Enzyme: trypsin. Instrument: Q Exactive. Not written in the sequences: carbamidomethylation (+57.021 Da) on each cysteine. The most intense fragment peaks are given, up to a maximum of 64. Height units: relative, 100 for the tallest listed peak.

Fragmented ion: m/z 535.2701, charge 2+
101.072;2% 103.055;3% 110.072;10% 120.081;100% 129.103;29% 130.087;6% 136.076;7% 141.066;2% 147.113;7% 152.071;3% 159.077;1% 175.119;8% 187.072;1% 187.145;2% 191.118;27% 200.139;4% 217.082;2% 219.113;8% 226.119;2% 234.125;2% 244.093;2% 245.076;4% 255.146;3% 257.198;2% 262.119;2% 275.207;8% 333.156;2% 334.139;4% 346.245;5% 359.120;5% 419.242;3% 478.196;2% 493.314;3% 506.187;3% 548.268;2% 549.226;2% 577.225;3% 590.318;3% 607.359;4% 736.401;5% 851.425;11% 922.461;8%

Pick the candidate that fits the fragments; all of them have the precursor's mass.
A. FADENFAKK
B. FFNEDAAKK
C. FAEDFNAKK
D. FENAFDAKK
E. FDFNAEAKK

A: FADENFAKK. Count of matched b and y ions: 11 for A, 4 for B, 7 for C, 4 for D and 4 for E.

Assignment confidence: confident
Ion assignments:
120.081  imm F
129.103  y1-H2O
130.087  y1-NH3
147.113  y1
159.077  AD-CO internal
187.072  AD internal
191.118  a2
200.139  AK internal
217.082  DE-CO internal
219.113  b2
234.125  NF-CO internal
244.093  EN internal
245.076  DE internal
257.198  y2-H2O
262.119  NF internal
275.207  y2
333.156  NFA internal
334.139  b3
346.245  y3
359.120  DEN internal
493.314  y4
506.187  DENF internal
577.225  b5
607.359  y5
736.401  y6
851.425  y7
922.461  y8